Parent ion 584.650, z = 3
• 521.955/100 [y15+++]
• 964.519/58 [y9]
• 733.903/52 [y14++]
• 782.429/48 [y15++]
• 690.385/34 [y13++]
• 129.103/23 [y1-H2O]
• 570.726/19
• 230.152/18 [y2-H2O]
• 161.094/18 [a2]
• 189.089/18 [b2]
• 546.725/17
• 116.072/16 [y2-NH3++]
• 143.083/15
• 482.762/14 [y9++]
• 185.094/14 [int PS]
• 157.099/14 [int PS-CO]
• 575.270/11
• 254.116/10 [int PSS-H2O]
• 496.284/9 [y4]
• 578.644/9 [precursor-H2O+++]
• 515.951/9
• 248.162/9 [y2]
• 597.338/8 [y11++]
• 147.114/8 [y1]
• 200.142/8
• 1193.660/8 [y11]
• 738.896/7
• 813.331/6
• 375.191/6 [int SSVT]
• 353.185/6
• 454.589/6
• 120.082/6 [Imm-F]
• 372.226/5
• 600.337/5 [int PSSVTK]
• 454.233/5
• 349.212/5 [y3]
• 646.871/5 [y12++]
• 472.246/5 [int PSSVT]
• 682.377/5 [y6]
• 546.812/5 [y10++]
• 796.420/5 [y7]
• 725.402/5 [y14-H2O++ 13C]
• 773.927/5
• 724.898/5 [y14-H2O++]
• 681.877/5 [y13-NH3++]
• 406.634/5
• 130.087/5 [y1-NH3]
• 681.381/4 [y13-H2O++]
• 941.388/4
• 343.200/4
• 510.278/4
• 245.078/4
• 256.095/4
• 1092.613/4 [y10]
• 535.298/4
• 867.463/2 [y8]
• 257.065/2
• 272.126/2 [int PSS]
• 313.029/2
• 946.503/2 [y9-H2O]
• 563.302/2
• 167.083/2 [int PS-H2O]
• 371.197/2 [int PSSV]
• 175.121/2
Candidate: STPSSVTKPANSVFTTK, 99%
Modifications: none | Molecular formula: C76H126N20O27 | Calculated mass: 1750.9101 Da | Share of listed intensity explained: 79% | Backbone bonds with an ion: 14 of 16 | Protein's organism: Homo sapiens

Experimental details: Sample source (organism): Homo sapiens. How were the ions fragmented? By HCD.